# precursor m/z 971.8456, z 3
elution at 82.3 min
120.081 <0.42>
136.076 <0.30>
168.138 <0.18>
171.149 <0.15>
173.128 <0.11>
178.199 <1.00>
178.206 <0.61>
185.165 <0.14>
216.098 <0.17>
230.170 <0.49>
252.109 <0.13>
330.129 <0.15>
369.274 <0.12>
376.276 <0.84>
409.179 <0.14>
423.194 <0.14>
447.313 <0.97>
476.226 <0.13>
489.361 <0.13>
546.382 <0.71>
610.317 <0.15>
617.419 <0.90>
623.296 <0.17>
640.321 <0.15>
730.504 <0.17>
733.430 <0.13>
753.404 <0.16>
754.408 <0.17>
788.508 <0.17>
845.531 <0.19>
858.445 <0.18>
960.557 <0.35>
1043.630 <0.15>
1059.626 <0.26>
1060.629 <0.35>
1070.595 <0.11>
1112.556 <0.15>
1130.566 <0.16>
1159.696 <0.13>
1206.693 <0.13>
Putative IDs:
1) QIHNFISTSTFSQYTVVDDIAVAK(tmt): very likely, 90%
PTMs: a TMT 6/10/11-plex tag on K24
Molecular formula: C129[13C]4H206N31[15N]O41
Bond coverage: 10 of 23
Protein match: Alcohol dehydrogenase 1 (Adh1, P00329)
Protein positions: 137-160
Order not shown by the fragments: Q1-F5, S7-V16
Annotated peaks: imm F (120.081) | imm Y (136.076) | internal-SQ (216.098) | intact tag (230.170) | internal-HN (252.109) | internal-VDD (330.129) | y1 (376.276) | y2 (447.313) | b4-NH3 (476.226) | y3 (546.382) | y4 (617.419) | b5-NH3 (623.296) | b5 (640.321) | y5 (730.504) | b6 (753.404) | y6 (845.531) | y7 (960.557) | y8 (1059.626)

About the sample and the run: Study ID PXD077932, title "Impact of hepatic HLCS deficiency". The material is from Mus musculus. Conditions of this sample: run type: fraction series; material: liver; genotype: Hlcs floxed; time: 24 h fasted; tmt mix: eGFP-injected control and iCre-injected Hlcs liver knockout; fraction: 6. Enzyme used for proteolysis: trypsin. Instrument = Orbitrap Fusion Lumos; fragmentation = HCD.